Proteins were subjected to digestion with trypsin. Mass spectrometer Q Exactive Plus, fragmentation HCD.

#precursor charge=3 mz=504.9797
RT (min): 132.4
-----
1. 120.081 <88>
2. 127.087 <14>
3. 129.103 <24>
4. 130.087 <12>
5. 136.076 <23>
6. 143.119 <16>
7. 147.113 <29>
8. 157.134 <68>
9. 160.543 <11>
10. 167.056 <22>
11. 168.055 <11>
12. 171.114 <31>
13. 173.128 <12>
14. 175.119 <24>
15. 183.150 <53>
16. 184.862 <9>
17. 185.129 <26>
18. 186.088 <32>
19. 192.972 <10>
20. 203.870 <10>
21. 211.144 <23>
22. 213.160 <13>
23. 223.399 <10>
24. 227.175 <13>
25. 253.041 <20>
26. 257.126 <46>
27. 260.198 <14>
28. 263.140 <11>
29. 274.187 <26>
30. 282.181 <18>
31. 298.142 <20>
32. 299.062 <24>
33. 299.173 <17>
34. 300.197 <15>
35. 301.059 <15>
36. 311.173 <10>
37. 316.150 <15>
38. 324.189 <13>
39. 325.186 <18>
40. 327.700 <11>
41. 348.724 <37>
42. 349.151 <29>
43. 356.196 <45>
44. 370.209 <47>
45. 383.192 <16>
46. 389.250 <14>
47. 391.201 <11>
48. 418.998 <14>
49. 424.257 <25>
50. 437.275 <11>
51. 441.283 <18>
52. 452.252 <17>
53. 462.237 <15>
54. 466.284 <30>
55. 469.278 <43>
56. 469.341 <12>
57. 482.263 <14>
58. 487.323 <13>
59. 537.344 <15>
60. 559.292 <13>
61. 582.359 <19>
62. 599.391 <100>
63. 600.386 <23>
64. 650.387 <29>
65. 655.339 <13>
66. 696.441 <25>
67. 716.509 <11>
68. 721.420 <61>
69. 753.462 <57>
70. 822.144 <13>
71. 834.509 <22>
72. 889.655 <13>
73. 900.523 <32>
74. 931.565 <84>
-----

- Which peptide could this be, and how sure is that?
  {"VAGQLLPLAYNLLK": 0.99}

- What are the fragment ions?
  147.113 = y1, 260.198 = y2, 487.323 = y4, 650.387 = y5, 721.420 = y6, 834.509 = y7, 931.565 = y8, 466.284 = y8^2, 171.114 = b2, 356.196 = b4, 469.278 = b5, 582.359 = b6, 129.103 = y1-18, 130.087 = y1-17, 452.252 = b5-17, 143.119 = a2, 441.283 = a5, 257.126 = internal AGQ, 282.181 = internal PLA, 299.173 = internal GQL, 349.151 = internal AYN, 370.209 = internal AGQL, 391.201 = internal YNL, 462.237 = internal LAYN, 559.292 = internal PLAYN, 136.076 = immonium Y